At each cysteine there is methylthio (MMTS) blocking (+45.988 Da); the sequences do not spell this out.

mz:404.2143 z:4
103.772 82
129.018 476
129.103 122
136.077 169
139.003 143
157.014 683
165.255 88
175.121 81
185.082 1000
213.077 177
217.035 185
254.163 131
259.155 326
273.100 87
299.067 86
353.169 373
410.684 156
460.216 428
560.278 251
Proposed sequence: RPLQSLVDSGDRDR
Posterior probability: 0.90
Lower-ranked matches: nothing close
Formula: C65H112N24O24; Theoretical neutral mass: 1612.8281 Da; Precursor mass error: -0.0 ppm; Explained intensity: 28%; Bond coverage: 6 of 13; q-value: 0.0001; From protein: t-SNARE VTI1 (VTI1, Q04338); Residues: 89-102; Taxon: Saccharomyces cerevisiae; Order taken from the database: R1-P2, L3-Q4, S5-L6, S9-D13
What each peak is:
ion	m/z
y1	175.121
y6²⁺	353.169
y7²⁺	410.684
y8²⁺	460.216
y10²⁺	560.278
b2	254.163

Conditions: Material from Saccharomyces cerevisiae was analysed. Percoll-gradient purified mitochondria from YPGlyA-grown cells, guanidine lysis, acetone precipitation, tryptic digestion; Evosep One with Orbitrap Exploris 480, DDA positive mode; searches include phosphoadenosine (HKSTY) and phosphorylation variable modifications. Experimental condition: material: mitochondria; method: Orbitrap Exploris 480, DDA positive mode. Digested with trypsin.